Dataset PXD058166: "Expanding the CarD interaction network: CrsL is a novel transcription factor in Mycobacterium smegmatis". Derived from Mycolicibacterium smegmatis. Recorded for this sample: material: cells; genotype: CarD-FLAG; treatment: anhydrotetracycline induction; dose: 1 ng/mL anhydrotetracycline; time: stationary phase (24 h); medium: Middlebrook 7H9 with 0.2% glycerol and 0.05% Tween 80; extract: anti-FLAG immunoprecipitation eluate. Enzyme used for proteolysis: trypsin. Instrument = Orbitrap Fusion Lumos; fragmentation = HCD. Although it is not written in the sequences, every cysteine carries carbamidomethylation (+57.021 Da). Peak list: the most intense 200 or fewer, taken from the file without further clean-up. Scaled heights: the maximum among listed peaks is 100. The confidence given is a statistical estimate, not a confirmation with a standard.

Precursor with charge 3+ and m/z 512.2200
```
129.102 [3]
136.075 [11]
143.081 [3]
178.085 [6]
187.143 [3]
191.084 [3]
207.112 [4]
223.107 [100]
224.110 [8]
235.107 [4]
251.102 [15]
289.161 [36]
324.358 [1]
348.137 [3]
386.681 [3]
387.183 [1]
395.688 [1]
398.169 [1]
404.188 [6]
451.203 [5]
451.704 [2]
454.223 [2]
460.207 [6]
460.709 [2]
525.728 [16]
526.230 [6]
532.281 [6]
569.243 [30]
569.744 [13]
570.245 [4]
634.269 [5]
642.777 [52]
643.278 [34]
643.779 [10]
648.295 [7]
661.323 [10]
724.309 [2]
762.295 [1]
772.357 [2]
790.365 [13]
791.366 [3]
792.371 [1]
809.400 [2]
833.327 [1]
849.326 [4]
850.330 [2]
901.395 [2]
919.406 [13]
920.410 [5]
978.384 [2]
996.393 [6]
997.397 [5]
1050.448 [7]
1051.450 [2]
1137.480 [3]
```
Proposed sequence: SYFSMEEEKDNR (0.99)
Molecular formula: C64H95N17O25S; Intensity explained: 89%; Protein match: Propane 2-monooxygenase, hydroxylase component large subunit (mimA, A0QTU8); Residues: 50-61; Neutral mass: 1533.638 Da; Order taken from the database: N11-R12
Ion assignments:
- 136.075: imm Y
- 207.112: internal FS-CO
- 223.107: a2
- 224.110: a2 isotope
- 235.107: internal FS
- 251.102: b2
- 289.161: y2
- 386.681: y6-H2O++
- 387.183: internal EEK
- 395.688: y6++
- 398.169: b3
- 404.188: y3
- 451.203: y7-H2O++
- 451.704: y7-H2O++ isotope
- 460.207: y7++
- 460.709: y7++ isotope
- 525.728: y8++
- 526.230: y8++ isotope
- 532.281: y4
- 569.243: y9++
- 569.744: y9++ isotope
- 570.245: y9++ 2nd isotope
- 634.269: y10-NH3++
- 642.777: y10++
- 643.278: y10++ isotope
- 643.779: y10++ 2nd isotope
- 661.323: y5
- 724.309: y11++
- 772.357: y6-H2O
- 790.365: y6
- 791.366: y6 isotope
- 792.371: y6 2nd isotope
- 901.395: y7-H2O
- 919.406: y7
- 920.410: y7 isotope
- 1050.448: y8
- 1051.450: y8 isotope
- 1137.480: y9